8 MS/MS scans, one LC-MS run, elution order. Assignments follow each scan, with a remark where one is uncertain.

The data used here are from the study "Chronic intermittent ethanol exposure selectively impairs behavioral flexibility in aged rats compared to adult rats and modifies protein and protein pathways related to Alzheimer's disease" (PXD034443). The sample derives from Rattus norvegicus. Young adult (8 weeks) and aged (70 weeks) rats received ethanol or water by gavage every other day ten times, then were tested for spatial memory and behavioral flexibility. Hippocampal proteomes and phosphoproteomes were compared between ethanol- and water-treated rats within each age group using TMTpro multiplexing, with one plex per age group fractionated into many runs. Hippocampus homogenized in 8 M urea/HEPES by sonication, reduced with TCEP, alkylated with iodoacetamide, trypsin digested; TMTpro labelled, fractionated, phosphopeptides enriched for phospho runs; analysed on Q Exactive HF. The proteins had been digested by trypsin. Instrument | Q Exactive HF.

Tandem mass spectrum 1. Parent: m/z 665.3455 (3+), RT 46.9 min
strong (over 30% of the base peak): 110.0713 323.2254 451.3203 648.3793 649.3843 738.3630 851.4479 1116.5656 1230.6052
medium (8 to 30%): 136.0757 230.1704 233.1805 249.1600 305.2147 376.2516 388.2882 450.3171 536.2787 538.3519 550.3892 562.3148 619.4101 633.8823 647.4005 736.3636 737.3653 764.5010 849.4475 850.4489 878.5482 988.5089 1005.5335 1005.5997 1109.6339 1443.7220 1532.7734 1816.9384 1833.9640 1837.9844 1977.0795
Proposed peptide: [+304.2071]-DAAPEEEEEAPAK[+304.2071]
Conf.: very weak, 30%
Alternative assignments: other (moderate, 70%)
Precursor neutral mass: 1993.015 Da
Annotation:
m/z 451.3203: y1
m/z 562.3148: b3
m/z 305.2147: cleaved tag
m/z 619.4101: y3

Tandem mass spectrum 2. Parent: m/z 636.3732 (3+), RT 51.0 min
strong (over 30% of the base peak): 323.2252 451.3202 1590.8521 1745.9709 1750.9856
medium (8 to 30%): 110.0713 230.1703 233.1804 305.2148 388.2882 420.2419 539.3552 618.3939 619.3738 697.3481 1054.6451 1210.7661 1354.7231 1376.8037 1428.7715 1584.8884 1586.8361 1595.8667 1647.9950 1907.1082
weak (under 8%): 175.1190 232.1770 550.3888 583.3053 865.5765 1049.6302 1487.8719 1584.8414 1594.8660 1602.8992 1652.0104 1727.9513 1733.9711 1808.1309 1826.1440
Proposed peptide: unidentified
Precursor neutral mass: 1906.098 Da

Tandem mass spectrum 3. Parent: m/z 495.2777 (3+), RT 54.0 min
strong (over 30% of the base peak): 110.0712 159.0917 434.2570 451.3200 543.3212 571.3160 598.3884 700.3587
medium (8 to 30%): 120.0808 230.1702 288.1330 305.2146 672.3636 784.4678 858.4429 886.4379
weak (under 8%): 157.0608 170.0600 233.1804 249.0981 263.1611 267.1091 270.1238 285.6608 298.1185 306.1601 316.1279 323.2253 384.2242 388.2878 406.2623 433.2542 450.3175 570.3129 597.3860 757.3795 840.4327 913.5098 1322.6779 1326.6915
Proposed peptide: [+304.2071]-EHNSNFK[+304.2071]
Conf.: weak, 40%
Alternative assignments: other (weak, 60%)
Precursor neutral mass: 1482.811 Da
Annotation:
m/z 571.3160: b2
m/z 434.2570: b1
m/z 110.0712: imm. H
m/z 598.3884: y2
m/z 451.3200: y1
m/z 543.3212: a2
m/z 120.0808: imm. F
m/z 886.4379: b5
m/z 305.2146: cleaved tag
m/z 858.4429: a5
m/z 406.2623: a1
m/z 913.5098: y5
m/z 316.1279: int. NSN

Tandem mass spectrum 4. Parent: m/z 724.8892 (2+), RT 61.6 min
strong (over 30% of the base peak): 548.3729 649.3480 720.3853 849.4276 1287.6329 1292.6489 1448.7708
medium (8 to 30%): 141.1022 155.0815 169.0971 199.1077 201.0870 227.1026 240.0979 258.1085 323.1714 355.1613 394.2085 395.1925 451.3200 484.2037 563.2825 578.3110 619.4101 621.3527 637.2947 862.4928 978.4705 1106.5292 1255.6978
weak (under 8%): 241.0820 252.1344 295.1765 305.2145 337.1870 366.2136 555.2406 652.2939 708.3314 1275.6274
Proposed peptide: [+304.2071]-QEISTFYTR
Conf.: weak, 60%
Alternative assignments: other (weak, 40%)
Precursor neutral mass: 1447.764 Da
Annotation:
m/z 1448.7708: precursor
m/z 305.2145: cleaved tag

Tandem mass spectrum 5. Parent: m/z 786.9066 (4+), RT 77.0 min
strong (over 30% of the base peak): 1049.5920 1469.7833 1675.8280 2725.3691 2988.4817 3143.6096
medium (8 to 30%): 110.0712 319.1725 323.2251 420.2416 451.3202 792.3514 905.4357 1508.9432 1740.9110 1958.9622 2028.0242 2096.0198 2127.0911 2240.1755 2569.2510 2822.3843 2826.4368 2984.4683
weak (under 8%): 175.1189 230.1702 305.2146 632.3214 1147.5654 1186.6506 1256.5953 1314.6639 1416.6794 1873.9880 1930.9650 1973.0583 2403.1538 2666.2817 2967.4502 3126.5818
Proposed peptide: none found
Precursor neutral mass: 3143.597 Da

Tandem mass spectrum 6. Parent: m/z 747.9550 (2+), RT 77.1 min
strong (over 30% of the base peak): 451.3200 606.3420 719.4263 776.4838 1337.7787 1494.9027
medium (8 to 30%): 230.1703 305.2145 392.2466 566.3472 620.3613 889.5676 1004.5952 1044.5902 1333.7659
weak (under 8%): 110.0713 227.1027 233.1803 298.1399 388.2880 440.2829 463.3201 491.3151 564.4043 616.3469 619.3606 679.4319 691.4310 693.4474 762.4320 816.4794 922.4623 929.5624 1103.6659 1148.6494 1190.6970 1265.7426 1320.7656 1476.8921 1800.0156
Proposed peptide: [+304.2071]-SVEVPVEK[+304.2071]
Conf.: weak, 40%
Alternative assignments: [+304.2071]-SEVVPVEK[+304.2071] (very weak, 25%); other (very weak, 35%)
Two adjacent residues could be the other way round.
Precursor neutral mass: 1493.895 Da
Annotation for the first candidate:
m/z 1494.9027: precursor
m/z 776.4838: y4
m/z 719.4263: b4
m/z 451.3200: y1
m/z 1044.5902: b7
m/z 392.2466: b1
m/z 620.3613: b3
m/z 305.2145: cleaved tag
m/z 1004.5952: y6
m/z 691.4310: a4
m/z 491.3151: b2
m/z 1103.6659: y7
m/z 816.4794: b5
m/z 679.4319: y3
m/z 463.3201: a2

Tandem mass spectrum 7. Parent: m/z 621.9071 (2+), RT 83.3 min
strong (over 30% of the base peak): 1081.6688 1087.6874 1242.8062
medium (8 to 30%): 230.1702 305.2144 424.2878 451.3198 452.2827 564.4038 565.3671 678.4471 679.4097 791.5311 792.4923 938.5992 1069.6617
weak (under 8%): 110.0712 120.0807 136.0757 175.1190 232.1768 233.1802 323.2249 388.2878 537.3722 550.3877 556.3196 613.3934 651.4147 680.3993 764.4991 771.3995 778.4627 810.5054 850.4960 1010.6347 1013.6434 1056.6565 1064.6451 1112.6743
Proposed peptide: no peptide assigned
Precursor neutral mass: 1241.800 Da

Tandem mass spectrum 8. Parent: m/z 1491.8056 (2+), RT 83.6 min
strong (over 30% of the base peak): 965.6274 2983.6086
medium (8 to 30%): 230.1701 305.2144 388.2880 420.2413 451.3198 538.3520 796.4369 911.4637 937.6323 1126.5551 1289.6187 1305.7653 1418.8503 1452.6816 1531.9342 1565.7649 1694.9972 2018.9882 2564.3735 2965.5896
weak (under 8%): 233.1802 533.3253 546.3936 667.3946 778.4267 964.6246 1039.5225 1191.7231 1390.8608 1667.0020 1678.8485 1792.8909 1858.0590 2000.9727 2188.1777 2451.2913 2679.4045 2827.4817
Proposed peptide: none found
Precursor neutral mass: 2981.597 Da